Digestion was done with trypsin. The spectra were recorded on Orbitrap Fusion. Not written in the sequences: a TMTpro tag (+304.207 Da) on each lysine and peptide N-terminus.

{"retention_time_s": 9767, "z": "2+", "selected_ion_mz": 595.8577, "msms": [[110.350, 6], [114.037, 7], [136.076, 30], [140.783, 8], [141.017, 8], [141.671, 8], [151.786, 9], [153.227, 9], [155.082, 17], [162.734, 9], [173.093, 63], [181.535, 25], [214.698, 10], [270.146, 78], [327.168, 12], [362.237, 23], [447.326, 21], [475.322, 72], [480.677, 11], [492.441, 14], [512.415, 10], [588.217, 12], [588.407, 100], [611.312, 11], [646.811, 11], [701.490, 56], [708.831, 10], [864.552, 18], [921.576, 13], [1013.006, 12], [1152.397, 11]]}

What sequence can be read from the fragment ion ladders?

Neutral precursor mass: 1189.701 Da, from m/z 595.8577 at charge 2+.

y series, C-terminal residue first, counted from water plus a proton (19.018):
y2 173.093: +154.075 = a mass that would fit G + P
y3 270.146: +97.053 = P
y4 327.168: +57.022 = G
Last y -> MH+ (whole peptide): 863.54 = an open gap

The b series is read from the N-terminus and starts from a proton (1.007):
b1 362.237: +361.230 = G with the terminal +304.21
b2 475.322: +113.085 = L/I
b3 588.407: +113.085 = L/I
b4 701.490: +113.083 = L/I
b5 864.552: +163.062 = Y
b6 921.576: +57.024 = G
Beyond the last b ion, up to the whole peptide (MH+, less water): 251.12 = a mass that would fit H + N

Together the steps give GLLLYGP[gap 154.075], with each open stretch written as its mass. Mass does not tell L from I, so L stands for either.

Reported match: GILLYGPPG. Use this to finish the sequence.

Gap 154.075 -> PG (154.074)
The peptide's calculated mass is 1189.703 Da.

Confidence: 98%
Explained peaks: 588.407 = b3, 270.146 = y3, 475.322 = b2, 173.093 = y2, 701.490 = b4, 136.076 = immonium Y, 362.237 = b1, 447.326 = a2, 864.552 = b5, 155.082 = y2-H2O, 921.576 = b6, 327.168 = y4